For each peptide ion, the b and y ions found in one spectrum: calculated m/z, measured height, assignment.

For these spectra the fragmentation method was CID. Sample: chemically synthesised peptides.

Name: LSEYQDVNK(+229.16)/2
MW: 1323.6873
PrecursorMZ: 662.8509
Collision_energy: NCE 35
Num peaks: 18
201.123 2 b2+
330.166 4 b3+
376.276 30 y1+
416.740 3 y5++
490.319 100 y2+
493.229 7 b4+
498.272 9 y6++
562.793 7 y7++
589.387 25 y3+
606.309 7 y8++
621.288 16 b5+
704.414 43 y4+
736.315 14 b6+
832.473 23 y5+
835.383 31 b7+
949.426 46 b8+
995.536 9 y6+
1124.578 2 y7+

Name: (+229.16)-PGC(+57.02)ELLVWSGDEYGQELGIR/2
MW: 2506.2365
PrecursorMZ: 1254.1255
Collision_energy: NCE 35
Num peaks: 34
384.244 2 b2+
458.309 11 y4+
544.275 10 b3+
587.351 5 y5+
618.796 1 y11++
662.312 2 y12++
673.318 44 b4+
715.410 4 y6+
772.431 10 y7+
786.402 51 b5+
804.886 2 y14++
861.428 1 y15++
899.486 94 b6+
935.495 37 y8+
982.492 3 y17++
998.554 100 b7+
1062.507 2 y18++
1064.537 95 y9+
1179.564 17 y10+
1184.634 32 b8+
1236.585 29 y11+
1271.666 7 b9+
1323.618 52 y12+
1328.687 3 b10+
1443.714 57 b11+
1509.697 85 y13+
1572.757 15 b12+
1608.765 34 y14+
1721.849 18 y15+
1735.820 9 b13+
1792.841 2 b14+
1834.933 12 y16+
1920.900 3 b15+
1963.976 4 y17+

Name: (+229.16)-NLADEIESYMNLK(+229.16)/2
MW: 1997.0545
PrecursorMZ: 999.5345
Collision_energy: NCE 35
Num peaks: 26
344.213 15 b1+
376.276 23 y1+
457.297 17 b2+
489.360 17 y2+
528.334 18 b3+
603.403 19 y3+
643.361 100 b4+
734.443 23 y4+
735.871 5 y10++
771.390 3 y11++
772.404 43 b5+
885.488 33 b6+
897.507 15 y5+
984.539 34 y6+
1014.531 25 b7+
1101.562 11 b8+
1113.581 37 y7+
1226.665 26 y8+
1264.626 7 b9+
1355.708 74 y9+
1395.666 10 b10+
1470.735 21 y10+
1509.709 13 b11+
1541.772 21 y11+
1622.793 24 b12+
1654.856 10 y12+

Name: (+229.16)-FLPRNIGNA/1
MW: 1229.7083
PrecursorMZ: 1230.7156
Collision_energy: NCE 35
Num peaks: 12
377.239 18 b1+
488.246 1 y5+
490.323 59 b2+
587.375 2 b3+
644.347 3 y6+
741.400 45 y7+
743.477 33 b4+
854.484 13 y8+
857.519 26 b5+
970.604 8 b6+
1027.625 11 b7+
1141.668 100 b8+

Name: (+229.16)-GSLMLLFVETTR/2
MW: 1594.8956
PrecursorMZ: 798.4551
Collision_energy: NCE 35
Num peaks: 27
276.167 3 y2+
287.192 8 b1+
374.224 21 b2+
376.701 73 y6++
377.214 48 y3+
433.243 5 y7++
487.308 38 b3+
489.785 18 y8++
506.257 14 y4+
555.305 21 y9++
605.325 25 y5+
611.847 3 y10++
618.348 75 b4+
655.363 19 y11++
731.432 100 b5+
752.394 60 y6+
844.516 92 b6+
865.478 42 y7+
978.562 55 y8+
991.585 84 b7+
1090.653 47 b8+
1109.602 45 y9+
1219.696 75 b9+
1222.686 32 y10+
1309.718 16 y11+
1320.744 10 b10+
1421.791 14 b11+

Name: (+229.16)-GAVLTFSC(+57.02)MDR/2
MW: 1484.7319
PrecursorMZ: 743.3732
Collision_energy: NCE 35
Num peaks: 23
287.192 12 b1+
290.146 3 y2+
358.229 55 b2+
421.186 6 y3+
457.297 67 b3+
458.686 12 y7++
515.228 64 y8++
564.762 9 y9++
570.381 64 b4+
581.217 9 y4+
600.281 30 y10++
668.249 24 y5+
671.429 55 b5+
815.317 21 y6+
818.497 27 b6+
905.529 30 b7+
916.365 67 y7+
1029.449 70 y8+
1065.560 18 b8+
1128.518 33 y9+
1196.600 12 b9+
1199.555 15 y10+
1311.627 100 b10+

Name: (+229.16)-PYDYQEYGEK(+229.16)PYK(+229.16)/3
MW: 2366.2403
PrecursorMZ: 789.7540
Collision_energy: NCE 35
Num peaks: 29
376.276 14 y1+
490.286 7 b2+
497.328 45 y4++
539.339 5 y2+
561.850 3 y5++
590.361 11 y6++
605.313 92 b3+
636.392 69 y3+
671.892 34 y7++
736.414 7 y8++
768.377 6 b4+
800.443 4 y9++
866.435 46 b10++
881.974 100 y10++
896.435 9 b5+
914.962 3 b11++
939.488 10 y11++
993.650 9 y4+
996.493 11 b12++
1021.020 5 y12++
1025.478 25 b6+
1122.692 2 y5+
1179.714 9 y6+
1188.541 10 b7+
1245.562 4 b8+
1342.777 4 y7+
1374.605 17 b9+
1471.820 2 y8+
1731.863 1 b10+

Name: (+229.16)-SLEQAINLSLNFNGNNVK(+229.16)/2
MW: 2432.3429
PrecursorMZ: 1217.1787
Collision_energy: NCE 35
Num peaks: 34
376.276 33 y1+
430.286 8 b2+
475.344 10 y2+
559.329 65 b3+
589.387 6 y3+
668.365 6 y10++
687.387 50 b4+
703.430 15 y4+
758.425 85 b5+
760.451 40 y5+
781.928 2 y12++
871.509 100 b6+
873.989 4 y14++
874.494 56 y6+
985.552 67 b7+
1002.539 6 y16++
1021.563 27 y7+
1059.081 10 y17++
1098.636 75 b8+
1135.606 48 y8+
1185.668 92 b9+
1248.690 23 y9+
1298.752 17 b10+
1335.722 62 y10+
1412.795 15 b11+
1448.806 62 y11+
1559.863 8 b12+
1562.849 60 y12+
1673.906 10 b13+
1675.933 15 y13+
1730.927 4 b14+
1746.970 15 y14+
1875.029 23 y15+
1959.013 2 b16+

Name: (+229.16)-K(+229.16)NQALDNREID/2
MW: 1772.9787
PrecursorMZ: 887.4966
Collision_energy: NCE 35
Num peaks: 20
507.329 2 b5++
532.273 2 y4+
564.843 10 b6++
587.428 8 b1+
594.286 3 y10++
621.864 2 b7++
646.315 72 y5+
699.915 12 b8++
701.471 6 b2+
761.342 6 y6+
764.436 30 b9++
820.978 45 b10++
874.427 1 y7+
900.567 3 b4+
945.464 2 y8+
1013.651 6 b5+
1073.522 1 y9+
1128.678 100 b6+
1187.565 6 y10+
1242.721 3 b7+

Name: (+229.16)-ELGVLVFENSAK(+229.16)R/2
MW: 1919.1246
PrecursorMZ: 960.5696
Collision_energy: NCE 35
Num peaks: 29
359.213 44 b1+
472.297 36 b2+
529.318 80 b3+
532.377 7 y2+
590.338 3 y8++
603.414 7 y3+
628.387 92 b4+
646.880 7 y9++
690.446 34 y4+
696.414 5 y10++
724.925 7 y11++
741.471 100 b5+
781.467 52 y12++
804.489 57 y5+
840.539 69 b6+
873.514 34 b12++
933.531 30 y6+
987.608 18 b7+
1080.600 89 y7+
1116.650 36 b8+
1179.668 62 y8+
1230.693 10 b9+
1292.752 71 y9+
1317.725 11 b10+
1388.762 8 b11+
1391.821 13 y10+
1448.842 39 y11+
1561.926 33 y12+
1746.020 21 b12+

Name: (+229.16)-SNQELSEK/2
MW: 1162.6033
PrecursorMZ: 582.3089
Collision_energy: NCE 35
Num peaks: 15
276.155 10 y2+
317.202 4 b1+
363.187 37 y3+
367.190 1 y6++
424.211 2 y7++
431.245 10 b2+
476.271 40 y4+
559.304 58 b3+
605.314 4 y5+
688.346 100 b4+
733.373 2 y6+
801.430 82 b5+
847.416 4 y7+
888.462 46 b6+
1017.505 57 b7+

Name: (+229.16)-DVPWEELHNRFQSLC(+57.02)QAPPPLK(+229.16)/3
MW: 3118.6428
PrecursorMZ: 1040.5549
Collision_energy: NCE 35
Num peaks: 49
342.236 2 y4++
345.197 18 b1+
376.276 13 y1+
390.763 5 y5++
444.266 16 b2+
489.360 3 y2+
490.311 1 y7++
541.318 1 b3+
586.413 27 y3+
618.317 3 b8++
626.868 1 y9++
675.338 1 b9++
683.465 32 y4+
727.398 4 b4+
753.389 4 b10++
780.518 100 y5+
807.947 1 y12++
826.923 2 b11++
851.555 11 y6+
856.440 10 b5+
885.998 5 y13++
890.952 13 b12++
934.468 4 b13++
943.019 10 y14++
979.614 2 y7+
985.483 11 b6+
991.010 20 b14++
1011.549 6 y15++
1068.091 13 y16++
1071.025 11 b15++
1098.567 6 b7+
1132.612 13 y17++
1135.055 48 b16++
1139.644 7 y8+
1170.573 93 b17++
1197.134 3 y18++
1219.100 5 b18++
1235.626 4 b8+
1252.729 4 y9+
1267.626 4 b19++
1290.173 3 y19++
1316.152 2 b20++
1338.700 58 y20++
1339.760 39 y10+
1349.669 3 b9+
1372.694 7 b21++
1388.234 19 y21++
1467.819 2 y11+
1614.888 2 y12+

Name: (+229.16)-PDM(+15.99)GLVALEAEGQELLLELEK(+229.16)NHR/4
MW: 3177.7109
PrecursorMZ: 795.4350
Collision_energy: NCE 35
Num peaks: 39
312.178 1 y2+
385.554 2 y7+++
392.243 1 y4++
426.221 2 y3+
442.250 3 b2+
456.764 2 y5++
513.306 3 y6++
577.828 9 y7++
584.339 1 y12+++
589.285 1 b3+
603.346 2 y13+++
634.370 7 y8++
646.307 16 b4+
670.039 8 y15+++
690.912 10 y9++
713.053 9 y16+++
747.454 8 y10++
750.748 17 y17+++
759.391 30 b5+
774.427 11 y18+++
783.479 1 y4+
807.450 3 y19+++
811.975 13 y11++
845.144 3 y20+++
858.459 30 b6+
876.004 21 y12++
904.515 100 y13++
913.163 2 y22+++
929.496 41 b7+
969.036 66 y14++
1004.555 84 y15++
1042.580 11 b8+
1069.076 75 y16++
1125.618 29 y17++
1161.137 23 y18++
1171.623 7 b9+
1210.671 7 y19++
1242.660 2 b10+
1371.703 1 b11+

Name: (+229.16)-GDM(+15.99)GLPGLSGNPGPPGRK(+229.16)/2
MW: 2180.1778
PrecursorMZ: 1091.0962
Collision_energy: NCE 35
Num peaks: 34
376.276 17 y1+
402.219 17 b2+
549.254 7 b3+
554.825 3 y9++
589.398 14 y3+
606.275 3 b4+
686.451 10 y4+
719.360 24 b5+
731.920 21 y13++
783.504 28 y5+
788.462 7 y14++
816.412 7 b6+
816.973 3 y15++
840.525 7 y6+
873.434 10 b7+
890.490 72 y16++
903.462 17 b17++
937.578 66 y7+
948.004 14 y17++
986.518 17 b8+
1051.621 55 y8+
1073.550 100 b9+
1108.642 14 y9+
1130.571 7 b10+
1195.674 14 y10+
1244.614 28 b11+
1308.759 10 y11+
1365.780 7 y12+
1398.688 7 b13+
1462.833 86 y13+
1575.917 3 y14+
1632.938 10 y15+
1779.974 17 y16+
1805.917 21 b17+